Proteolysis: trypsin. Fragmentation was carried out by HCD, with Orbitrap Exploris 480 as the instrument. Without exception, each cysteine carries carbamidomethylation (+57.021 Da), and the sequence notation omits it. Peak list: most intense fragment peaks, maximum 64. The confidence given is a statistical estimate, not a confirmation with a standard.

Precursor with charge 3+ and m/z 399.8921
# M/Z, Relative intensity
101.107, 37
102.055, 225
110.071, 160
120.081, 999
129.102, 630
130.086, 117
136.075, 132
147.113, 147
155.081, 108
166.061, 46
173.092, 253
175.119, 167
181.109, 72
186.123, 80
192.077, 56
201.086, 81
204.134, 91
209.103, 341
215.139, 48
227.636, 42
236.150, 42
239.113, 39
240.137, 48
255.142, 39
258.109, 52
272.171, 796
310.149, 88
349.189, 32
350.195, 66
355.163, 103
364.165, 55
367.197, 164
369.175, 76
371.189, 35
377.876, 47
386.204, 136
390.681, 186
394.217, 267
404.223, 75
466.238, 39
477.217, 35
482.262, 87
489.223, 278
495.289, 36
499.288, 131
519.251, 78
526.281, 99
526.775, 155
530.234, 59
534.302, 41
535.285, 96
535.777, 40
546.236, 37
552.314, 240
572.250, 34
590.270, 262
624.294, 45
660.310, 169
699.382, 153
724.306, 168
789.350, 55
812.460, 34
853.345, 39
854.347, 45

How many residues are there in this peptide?
Peptide length = 10 residues.

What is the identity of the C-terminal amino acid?
K, lysine.

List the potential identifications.
KQEIFGKYGK (near certain, 99%)

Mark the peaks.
{"120.081": "b2-H2O 2+", "129.102": "y1-H2O", "394.217": "p-NH3 3+", "552.314": "y5", "102.055": "immonium E", "367.197": "y3", "526.775": "y9-NH3 2+", "699.382": "y6", "147.113": "y1", "386.204": "b3", "136.075": "immonium Y", "499.288": "b4", "130.086": "y1-NH3", "526.281": "b9 2+", "535.285": "y9 2+", "204.134": "y2", "482.262": "b4-NH3", "186.123": "y2-H2O", "369.175": "b3-NH3", "350.195": "y6 2+", "240.137": "b2-NH3", "101.107": "a1", "495.289": "y4", "371.189": "int QEI", "812.460": "y7", "349.189": "y3-H2O"}

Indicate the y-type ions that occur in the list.
y1, y2, y3, y4, y5, y6, y7 and y9.

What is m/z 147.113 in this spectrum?
The signal at m/z 147.113 is annotated y1: the last residue (K), charge 1+.

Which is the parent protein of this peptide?
Small ribosomal subunit protein uS15 (rpsO, Q8A418, Bacteroides thetaiotaomicron), residues 8 to 17 (not unique: other genes encoding it, 2).